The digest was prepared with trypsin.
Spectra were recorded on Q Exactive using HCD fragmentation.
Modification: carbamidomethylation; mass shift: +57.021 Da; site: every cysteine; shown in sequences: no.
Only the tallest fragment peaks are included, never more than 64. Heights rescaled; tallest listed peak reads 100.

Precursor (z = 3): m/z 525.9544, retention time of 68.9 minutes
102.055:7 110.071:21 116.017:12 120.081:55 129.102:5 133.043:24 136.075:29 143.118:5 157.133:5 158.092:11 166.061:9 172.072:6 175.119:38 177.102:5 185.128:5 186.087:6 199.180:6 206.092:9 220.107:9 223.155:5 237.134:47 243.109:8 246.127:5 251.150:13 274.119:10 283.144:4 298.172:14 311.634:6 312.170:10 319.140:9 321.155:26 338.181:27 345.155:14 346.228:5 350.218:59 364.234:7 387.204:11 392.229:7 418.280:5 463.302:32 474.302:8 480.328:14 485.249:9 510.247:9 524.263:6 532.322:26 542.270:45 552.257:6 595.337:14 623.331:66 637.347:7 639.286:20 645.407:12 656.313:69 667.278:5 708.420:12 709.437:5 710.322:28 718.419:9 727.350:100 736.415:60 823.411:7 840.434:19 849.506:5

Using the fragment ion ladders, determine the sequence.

The uncharged mass of the precursor at m/z 525.9544 (3+) is 1574.841 Da.

Take water plus a proton (19.018) as the start and read the y series from the C-terminus:
y1 175.119: +156.101 = R
y2 338.181: +163.062 = Y
y3 485.249: +147.068 = F
y4 542.270: +57.021 = G
y5 656.313: +114.043 = N
y6 727.350: +71.037 = A
y7 840.434: +113.084 = L/I
From the last y ion to the whole peptide (MH+): 735.41 = an unresolved gap

For the b series, read from the N-terminus and start from a proton (1.007):
b2 237.134: +236.127 = perhaps H + V (order unknown)
b3 350.218: +113.084 = L/I
b4 463.302: +113.084 = L/I
b5 623.331: +160.029 = C(+57.02)
b6 736.415: +113.084 = L/I
b7 849.506: +113.091 = L/I

Sequence with mass gaps: [236.127]LLCLLANGFYR. Leu and Ile weigh the same, so both are written L.

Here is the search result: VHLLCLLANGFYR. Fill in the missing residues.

236.127 = VH (calculated 236.127)
The whole peptide comes to 1574.839 Da, against 1574.841 measured.

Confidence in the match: confident
Fragment assignments: 110.071 -> imm(H); 120.081 -> imm(F); 133.043 -> imm(C(cam)); 136.075 -> imm(Y); 157.133 -> int. LA-CO; 158.092 -> y1-NH3; 172.072 -> int. NG; 175.119 -> y1; 185.128 -> int. LA; 186.087 -> int. AN; 223.155 -> int. HL-CO; 237.134 -> b2; 243.109 -> int. ANG; 246.127 -> int. LC-CO; 251.150 -> int. HL; 274.119 -> int. LC; 312.170 -> b5^2; 319.140 -> int. NGF; 321.155 -> y2-NH3; 338.181 -> y2; 350.218 -> b3; 364.234 -> int. HLL; 387.204 -> int. LLC; 463.302 -> b4; 485.249 -> y3; 524.263 -> y4-H2O; 542.270 -> y4; 595.337 -> a5; 623.331 -> b5; 639.286 -> y5-NH3; 656.313 -> y5; 708.420 -> a6; 710.322 -> y6-NH3; 727.350 -> y6; 736.415 -> b6; 823.411 -> y7-NH3; 840.434 -> y7; 849.506 -> b7